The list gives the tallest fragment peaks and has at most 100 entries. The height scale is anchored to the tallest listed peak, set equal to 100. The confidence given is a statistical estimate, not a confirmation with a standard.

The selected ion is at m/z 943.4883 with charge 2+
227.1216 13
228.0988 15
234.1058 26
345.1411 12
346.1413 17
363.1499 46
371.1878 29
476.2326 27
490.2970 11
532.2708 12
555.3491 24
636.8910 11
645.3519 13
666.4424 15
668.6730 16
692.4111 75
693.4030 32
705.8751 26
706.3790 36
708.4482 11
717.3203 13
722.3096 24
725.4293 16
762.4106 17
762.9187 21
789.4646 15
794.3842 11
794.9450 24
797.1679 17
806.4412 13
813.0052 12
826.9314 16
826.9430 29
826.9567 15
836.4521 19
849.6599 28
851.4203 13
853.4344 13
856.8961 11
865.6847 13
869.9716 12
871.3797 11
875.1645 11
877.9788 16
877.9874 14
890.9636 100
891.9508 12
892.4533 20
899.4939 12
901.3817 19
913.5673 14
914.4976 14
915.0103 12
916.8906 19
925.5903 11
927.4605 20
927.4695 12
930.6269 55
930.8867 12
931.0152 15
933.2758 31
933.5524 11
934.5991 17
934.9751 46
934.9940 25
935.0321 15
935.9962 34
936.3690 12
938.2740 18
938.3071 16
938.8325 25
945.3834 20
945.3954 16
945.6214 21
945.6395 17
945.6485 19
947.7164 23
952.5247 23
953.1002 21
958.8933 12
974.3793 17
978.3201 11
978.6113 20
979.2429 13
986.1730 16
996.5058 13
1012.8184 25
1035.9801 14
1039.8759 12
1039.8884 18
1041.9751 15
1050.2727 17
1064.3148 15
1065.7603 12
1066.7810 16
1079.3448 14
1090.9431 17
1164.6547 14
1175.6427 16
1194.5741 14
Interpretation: ALKEIHPYLVMDLEQS - 99%
Modified residues: none
Formula: C85H136N20O26S
Calculated mass: 1884.9655 Da
Error: -1.8 ppm
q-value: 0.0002
Precursor neutral mass: 1884.962 Da
Marked peaks:
234.1058,y2
345.1411,y3-H2O
346.1413,internal-VMD
363.1499,y3
476.2326,y4
555.3491,b5
692.4111,b6
705.8751,b12 2+
706.3790,b12 2+ isotope
722.3096,y6
762.4106,b13 2+
762.9187,b13 2+ isotope
789.4646,b7
826.9430,b14 2+
851.4203,y14 2+
890.9636,b15 2+
934.9751,precursor-NH3 2+
952.5247,b8
1164.6547,b10
1194.5741,y10

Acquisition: The sample originates from Mus musculus. Conditions of this sample: material: kidney; extract: endogenous peptide extract. Prep note: protease digestion skipped. Tandem mass spectra were obtained on timsTOF HT.